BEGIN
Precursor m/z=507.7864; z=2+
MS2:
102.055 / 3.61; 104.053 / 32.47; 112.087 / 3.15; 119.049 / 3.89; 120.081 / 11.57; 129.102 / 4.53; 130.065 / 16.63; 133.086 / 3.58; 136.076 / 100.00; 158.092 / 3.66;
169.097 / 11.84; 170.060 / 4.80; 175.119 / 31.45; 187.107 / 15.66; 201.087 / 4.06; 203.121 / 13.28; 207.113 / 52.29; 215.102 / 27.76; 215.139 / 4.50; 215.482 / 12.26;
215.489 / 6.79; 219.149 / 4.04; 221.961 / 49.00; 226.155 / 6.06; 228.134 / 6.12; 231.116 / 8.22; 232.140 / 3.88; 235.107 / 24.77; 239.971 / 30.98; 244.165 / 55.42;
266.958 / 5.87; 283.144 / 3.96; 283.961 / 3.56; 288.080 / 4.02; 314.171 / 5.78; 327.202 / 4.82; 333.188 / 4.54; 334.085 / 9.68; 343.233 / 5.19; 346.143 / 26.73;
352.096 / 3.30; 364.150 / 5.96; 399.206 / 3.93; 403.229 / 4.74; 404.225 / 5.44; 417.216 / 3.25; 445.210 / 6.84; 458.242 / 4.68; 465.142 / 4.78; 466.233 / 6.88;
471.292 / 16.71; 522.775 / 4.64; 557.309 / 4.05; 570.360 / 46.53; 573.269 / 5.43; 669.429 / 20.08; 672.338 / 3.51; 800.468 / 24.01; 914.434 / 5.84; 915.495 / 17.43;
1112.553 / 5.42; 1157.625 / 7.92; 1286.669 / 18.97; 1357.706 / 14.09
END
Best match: VDMVVGAVPK
Assignment confidence: 99%
PTMs: none
Chemical formula: C45H79N11O13S
Theoretical neutral mass: 1013.5580 Da
Bonds covered: 7 of 9
Protein match: Thioredoxin (trxA, P52231)
Protein positions: 87-96
Protein's organism: Synechocystis sp.
Neutral mass: 1013.558 Da
Order not fixed by the main ion series: G6-A7, P9-K10
Annotation: 244.17 y2+; 343.23 y3+; 471.29 y5+; 570.36 y6+; 669.43 y7+; 800.47 y8+; 915.50 y9+; 215.10 b2+; 346.14 b3+; 445.21 b4+; 672.34 b7+; 129.10 y1-H2O+; 226.16 y2-H2O+; 187.11 a2+; 417.22 a4+; 228.13 VGA internal; 327.20 VVGA internal; 104.05 immonium M

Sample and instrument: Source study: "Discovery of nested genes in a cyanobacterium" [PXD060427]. Sample from Synechocystis sp. PCC 6803. The sample: strain: PCC 6803 wild type; material: cells; genotype: wild type carrying rhamnose-inducible FLAG-tagged protein plasmid; medium: CD medium, high-density cultivation; time: 24 h after rhamnose induction; extract: anti-FLAG co-immunoprecipitation eluate. Enzymatic digestion was performed using trypsin. The instrument in this experiment was Q Exactive HF. Charge deconvolution was applied to those fragments whose charge was readable.